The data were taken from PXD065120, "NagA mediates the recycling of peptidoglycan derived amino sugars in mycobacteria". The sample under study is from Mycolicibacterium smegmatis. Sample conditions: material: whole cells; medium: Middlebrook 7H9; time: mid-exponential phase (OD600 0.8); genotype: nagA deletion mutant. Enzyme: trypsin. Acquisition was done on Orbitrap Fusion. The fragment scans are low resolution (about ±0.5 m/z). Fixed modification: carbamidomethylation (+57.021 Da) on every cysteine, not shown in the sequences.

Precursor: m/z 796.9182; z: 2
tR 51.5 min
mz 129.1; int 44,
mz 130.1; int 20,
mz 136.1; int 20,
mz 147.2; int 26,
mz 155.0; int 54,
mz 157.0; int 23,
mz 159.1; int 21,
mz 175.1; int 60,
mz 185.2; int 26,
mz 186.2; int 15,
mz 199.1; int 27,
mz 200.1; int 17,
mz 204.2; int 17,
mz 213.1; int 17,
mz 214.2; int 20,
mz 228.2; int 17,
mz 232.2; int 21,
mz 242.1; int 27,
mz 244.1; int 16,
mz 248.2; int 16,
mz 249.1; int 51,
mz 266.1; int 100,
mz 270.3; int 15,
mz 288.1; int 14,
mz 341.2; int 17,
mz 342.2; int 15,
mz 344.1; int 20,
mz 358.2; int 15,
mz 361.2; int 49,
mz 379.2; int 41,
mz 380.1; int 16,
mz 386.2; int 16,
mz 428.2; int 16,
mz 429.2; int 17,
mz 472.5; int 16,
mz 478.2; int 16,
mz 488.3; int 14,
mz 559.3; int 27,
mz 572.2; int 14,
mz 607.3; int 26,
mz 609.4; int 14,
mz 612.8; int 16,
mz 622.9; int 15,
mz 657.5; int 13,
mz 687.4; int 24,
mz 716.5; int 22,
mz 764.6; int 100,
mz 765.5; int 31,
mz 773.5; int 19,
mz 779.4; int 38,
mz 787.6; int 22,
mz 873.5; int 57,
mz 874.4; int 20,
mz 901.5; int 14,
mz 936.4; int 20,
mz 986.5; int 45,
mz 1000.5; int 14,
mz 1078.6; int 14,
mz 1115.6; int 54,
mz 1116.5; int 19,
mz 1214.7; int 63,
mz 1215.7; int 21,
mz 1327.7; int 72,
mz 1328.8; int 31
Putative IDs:
- HQLVEIWQANAAGR (confidence 0.99)
Modified residues: none
Formula: C70H109N23O20
Monoisotopic mass: 1591.8219 Da
Precursor mass error: -0.0 ppm
Matched intensity: 50%
Bonds covered: 10 of 13
From protein: Protocatechuate 3,4-dioxygenase, beta subunit (pcaH, A0QVK0)
Residues: 105-118
Species: Mycolicibacterium smegmatis
Observed mass: 1591.822 Da
Residues whose order the peaks leave open: H1-Q2, N10-A12
Matched peaks:
mz 129.1; int 44; ann unassigned,
mz 130.1; int 20; ann unassigned,
mz 136.1; int 20; ann unassigned,
mz 147.2; int 26; ann unassigned,
mz 155.0; int 54; ann unassigned,
mz 157.0; int 23; ann unassigned,
mz 159.1; int 21; ann W immonium,
mz 175.1; int 60; ann y1,
mz 185.2; int 26; ann unassigned,
mz 186.2; int 15; ann unassigned,
mz 199.1; int 27; ann unassigned,
mz 200.1; int 17; ann unassigned,
mz 204.2; int 17; ann unassigned,
mz 213.1; int 17; ann unassigned,
mz 214.2; int 20; ann y2-H2O,
mz 228.2; int 17; ann unassigned,
mz 232.2; int 21; ann y2,
mz 242.1; int 27; ann unassigned,
mz 244.1; int 16; ann unassigned,
mz 248.2; int 16; ann b2-H2O,
mz 249.1; int 51; ann b2-NH3,
mz 266.1; int 100; ann b2,
mz 270.3; int 15; ann unassigned,
mz 288.1; int 14; ann unassigned,
mz 341.2; int 17; ann unassigned,
mz 342.2; int 15; ann unassigned,
mz 344.1; int 20; ann y7++,
mz 358.2; int 15; ann unassigned,
mz 361.2; int 49; ann b3-H2O,
mz 379.2; int 41; ann b3,
mz 380.1; int 16; ann unassigned,
mz 386.2; int 16; ann unassigned,
mz 428.2; int 16; ann unassigned,
mz 429.2; int 17; ann unassigned,
mz 472.5; int 16; ann unassigned,
mz 478.2; int 16; ann b4,
mz 488.3; int 14; ann y5,
mz 559.3; int 27; ann y6,
mz 572.2; int 14; ann unassigned,
mz 607.3; int 26; ann b5,
mz 609.4; int 14; ann unassigned,
mz 612.8; int 16; ann unassigned,
mz 622.9; int 15; ann unassigned,
mz 657.5; int 13; ann unassigned,
mz 687.4; int 24; ann y7,
mz 716.5; int 22; ann unassigned,
mz 764.6; int 100; ann unassigned,
mz 765.5; int 31; ann unassigned,
mz 773.5; int 19; ann unassigned,
mz 779.4; int 38; ann unassigned,
mz 787.6; int 22; ann unassigned,
mz 873.5; int 57; ann y8,
mz 874.4; int 20; ann y8 M+1,
mz 901.5; int 14; ann unassigned,
mz 936.4; int 20; ann unassigned,
mz 986.5; int 45; ann y9,
mz 1000.5; int 14; ann unassigned,
mz 1078.6; int 14; ann unassigned,
mz 1115.6; int 54; ann y10,
mz 1116.5; int 19; ann y10 M+1,
mz 1214.7; int 63; ann y11,
mz 1215.7; int 21; ann y11 M+1,
mz 1327.7; int 72; ann y12,
mz 1328.8; int 31; ann y12 M+1